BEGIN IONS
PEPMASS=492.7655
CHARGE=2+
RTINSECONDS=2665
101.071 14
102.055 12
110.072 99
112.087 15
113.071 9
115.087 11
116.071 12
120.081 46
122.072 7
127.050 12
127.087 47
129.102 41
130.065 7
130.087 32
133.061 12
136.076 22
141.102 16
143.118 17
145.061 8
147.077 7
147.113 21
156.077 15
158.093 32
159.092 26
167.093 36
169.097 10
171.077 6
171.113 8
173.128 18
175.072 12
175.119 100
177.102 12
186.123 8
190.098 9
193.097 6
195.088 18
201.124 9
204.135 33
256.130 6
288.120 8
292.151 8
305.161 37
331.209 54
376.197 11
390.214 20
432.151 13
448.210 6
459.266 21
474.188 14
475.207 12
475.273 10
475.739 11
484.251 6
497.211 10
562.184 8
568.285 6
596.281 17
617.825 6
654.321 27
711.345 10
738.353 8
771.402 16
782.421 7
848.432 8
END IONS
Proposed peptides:
#1 (cam)-RPEVDGVR | 80%
Precursor neutral mass: 983.516 Da
Fragment matches: 175.119 y(1); 331.209 y(3); 158.093 y(1)-NH3; 654.321 b(5); 771.402 y(7); 112.087 imm R-NH3; 102.055 imm E; 711.345 b(6); 484.251 precursor-NH3++

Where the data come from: organism=Homo sapiens. Experimental condition: material: skin stratum corneum (tape strip); clinical group: actinic keratosis lesion. Proteolysis: trypsin. Which instrument and fragmentation? Q Exactive and HCD.